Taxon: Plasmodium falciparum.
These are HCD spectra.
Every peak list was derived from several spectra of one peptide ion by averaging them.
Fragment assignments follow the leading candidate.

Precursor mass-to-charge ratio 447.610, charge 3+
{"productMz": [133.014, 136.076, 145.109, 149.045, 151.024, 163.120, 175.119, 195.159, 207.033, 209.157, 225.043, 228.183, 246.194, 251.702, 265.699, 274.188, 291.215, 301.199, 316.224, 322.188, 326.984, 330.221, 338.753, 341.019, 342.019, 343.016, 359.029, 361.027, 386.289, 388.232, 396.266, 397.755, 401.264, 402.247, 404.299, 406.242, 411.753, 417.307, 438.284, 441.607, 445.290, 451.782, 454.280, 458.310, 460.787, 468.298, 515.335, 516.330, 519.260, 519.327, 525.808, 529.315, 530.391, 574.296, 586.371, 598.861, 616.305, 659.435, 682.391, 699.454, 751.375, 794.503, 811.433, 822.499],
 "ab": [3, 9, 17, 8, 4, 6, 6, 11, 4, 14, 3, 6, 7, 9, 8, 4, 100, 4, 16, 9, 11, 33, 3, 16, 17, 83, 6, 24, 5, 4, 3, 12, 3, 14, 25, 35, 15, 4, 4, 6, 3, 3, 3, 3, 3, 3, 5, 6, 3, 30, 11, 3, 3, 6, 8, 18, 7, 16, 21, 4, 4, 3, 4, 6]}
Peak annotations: y1 +K(+144.10) (291.215), y2 +D (406.242), y3 +I (519.327), y4 +Y (682.391), y5 +E (811.433), b1 +(+144.10)-K(+144.10) (417.307), b1^2+ (209.157), b2 +L (530.391), b2^2+ (265.699), b3 +E (659.435), b3^2+ (330.221), b4 +Y (822.499), b4^2+ (411.753), b5^2+ +I (468.298), b6^2+ +D (525.808), y1-17 (274.188), y2-18 (388.232), a4 (794.503), prec-18^3+ (441.607), Imm-Y (136.076), whole tag (145.109)
What it could be:
  (+144.10)-K(+144.10)LEYIDK(+144.10): 99%
Formula: C54[13C]9H105N12[15N]3O16 | Monoisotopic mass: 1339.8077 Da